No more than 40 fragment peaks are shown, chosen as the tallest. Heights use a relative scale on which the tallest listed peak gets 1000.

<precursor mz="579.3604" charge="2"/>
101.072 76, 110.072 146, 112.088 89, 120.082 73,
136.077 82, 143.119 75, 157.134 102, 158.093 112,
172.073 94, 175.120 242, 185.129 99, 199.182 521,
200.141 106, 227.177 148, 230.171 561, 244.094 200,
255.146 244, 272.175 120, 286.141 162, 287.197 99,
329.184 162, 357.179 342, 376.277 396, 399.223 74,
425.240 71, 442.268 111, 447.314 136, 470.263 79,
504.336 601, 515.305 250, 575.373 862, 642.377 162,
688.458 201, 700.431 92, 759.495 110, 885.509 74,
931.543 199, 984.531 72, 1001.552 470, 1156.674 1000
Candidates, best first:
#1 IIGDAIAGAK[+229.1629], 0.99
Monoisotopic mass: 1156.7019 Da | Matched intensity: 53% | Bond coverage: 7 of 9 | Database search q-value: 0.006 | From protein: ABC-type transporter, periplasmic component: HAAT family (livK1, Q0K8G3) | Position in protein: 311-320 | Observed mass: 1156.706 Da | Order taken from the database: G3-D4
What each peak is:
101.072 76 "n/a", 110.072 146 "n/a", 112.088 89 "n/a", 120.082 73 "n/a",
136.077 82 "n/a", 143.119 75 "n/a", 157.134 102 "n/a", 158.093 112 "n/a",
172.073 94 "n/a", 175.120 242 "n/a", 185.129 99 "n/a", 199.182 521 "a2",
200.141 106 "n/a", 227.177 148 "b2", 230.171 561 "intact tag", 244.094 200 "internal GDA",
255.146 244 "n/a", 272.175 120 "n/a", 286.141 162 "internal IGD", 287.197 99 "n/a",
329.184 162 "n/a", 357.179 342 "internal IGDA", 376.277 396 "y1", 399.223 74 "b4",
425.240 71 "n/a", 442.268 111 "a5", 447.314 136 "y2", 470.263 79 "b5",
504.336 601 "y3", 515.305 250 "n/a", 575.373 862 "y4", 642.377 162 "n/a",
688.458 201 "y5", 700.431 92 "n/a", 759.495 110 "y6", 885.509 74 "n/a",
931.543 199 "y8", 984.531 72 "n/a", 1001.552 470 "n/a", 1156.674 1000 "n/a"

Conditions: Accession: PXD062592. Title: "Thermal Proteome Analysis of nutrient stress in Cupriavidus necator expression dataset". Species of origin: Cupriavidus necator H16. Protease for the digest: trypsin. The measurements were made on Q Exactive. Fragment peaks have been charge-reduced to 1+ wherever their charge could be determined.